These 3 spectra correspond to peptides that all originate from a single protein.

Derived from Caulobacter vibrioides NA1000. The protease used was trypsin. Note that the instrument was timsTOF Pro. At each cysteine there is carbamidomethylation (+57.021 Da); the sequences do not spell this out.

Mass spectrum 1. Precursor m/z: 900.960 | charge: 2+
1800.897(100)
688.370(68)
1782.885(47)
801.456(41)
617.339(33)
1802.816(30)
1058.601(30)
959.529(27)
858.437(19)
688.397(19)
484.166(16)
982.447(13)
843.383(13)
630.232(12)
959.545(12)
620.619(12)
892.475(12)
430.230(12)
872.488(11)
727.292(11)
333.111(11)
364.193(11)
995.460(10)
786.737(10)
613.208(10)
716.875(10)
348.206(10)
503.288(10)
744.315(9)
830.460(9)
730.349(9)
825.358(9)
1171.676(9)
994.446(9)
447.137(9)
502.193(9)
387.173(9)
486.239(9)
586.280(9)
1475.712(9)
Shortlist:
#1 QEQDEIVSALANSLQR (confidence 99%)
Fragment ions: b4-NH3 = 484.166, y4 = 503.288, b5-NH3 = 613.208, y5 = 617.339, b5 = 630.232, y6 = 688.370, y7 = 801.456, b7-NH3 = 825.358, y8 = 872.488, y9 = 959.529, b9-H2O = 982.447, y10 = 1058.601, y11 = 1171.676, prec = 1800.897

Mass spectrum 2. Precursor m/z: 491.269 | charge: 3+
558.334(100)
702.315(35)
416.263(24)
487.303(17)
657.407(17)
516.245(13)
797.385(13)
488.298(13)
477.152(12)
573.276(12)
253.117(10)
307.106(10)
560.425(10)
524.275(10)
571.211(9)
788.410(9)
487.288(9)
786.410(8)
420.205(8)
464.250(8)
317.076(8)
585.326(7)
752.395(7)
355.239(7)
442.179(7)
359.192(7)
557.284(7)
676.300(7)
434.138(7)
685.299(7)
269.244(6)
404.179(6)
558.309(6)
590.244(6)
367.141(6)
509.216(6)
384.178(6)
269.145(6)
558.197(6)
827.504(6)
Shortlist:
#1 ICELEGIVAAIQR (confidence 99%)
Fragment ions: y3 = 416.263, y4 = 487.303, b4 = 516.245, y5 = 558.334, y6 = 657.407, b6 = 702.315, b7-H2O = 797.385, y8 = 827.504

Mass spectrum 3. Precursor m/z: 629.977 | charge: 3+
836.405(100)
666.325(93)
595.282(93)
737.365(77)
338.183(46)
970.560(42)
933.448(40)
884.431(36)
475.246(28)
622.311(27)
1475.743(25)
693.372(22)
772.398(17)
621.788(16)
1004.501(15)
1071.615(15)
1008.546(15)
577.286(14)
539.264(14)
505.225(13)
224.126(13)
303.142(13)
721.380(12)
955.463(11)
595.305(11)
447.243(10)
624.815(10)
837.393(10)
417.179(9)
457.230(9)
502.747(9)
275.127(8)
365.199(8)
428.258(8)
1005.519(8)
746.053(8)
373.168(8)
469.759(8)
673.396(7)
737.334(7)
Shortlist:
#1 HHSLFVDPAFAAGAEYR (confidence 99%)
Fragment ions: b2 = 275.127, y2 = 338.183, b4-H2O = 457.230, b4 = 475.246, b9 2+ = 502.747, y5 = 595.282, b5 = 622.311, y12-H2O 2+ = 624.815, y6 = 666.325, b6 = 721.380, y7 = 737.365, b7 = 836.405, y8 = 884.431, b8 = 933.448, y9 = 955.463, b9 = 1004.501

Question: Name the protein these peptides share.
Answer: Methyl-accepting chemotaxis protein (CCNA_01727, A0A0H3C7A0).

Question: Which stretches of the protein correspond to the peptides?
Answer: ICELEGIVAAIQR (17-29), HHSLFVDPAFAAGAEYR (64-80), QEQDEIVSALANSLQR (151-166).

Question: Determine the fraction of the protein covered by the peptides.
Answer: Of the 501 residues in the protein, the peptides cover 46, or 9%.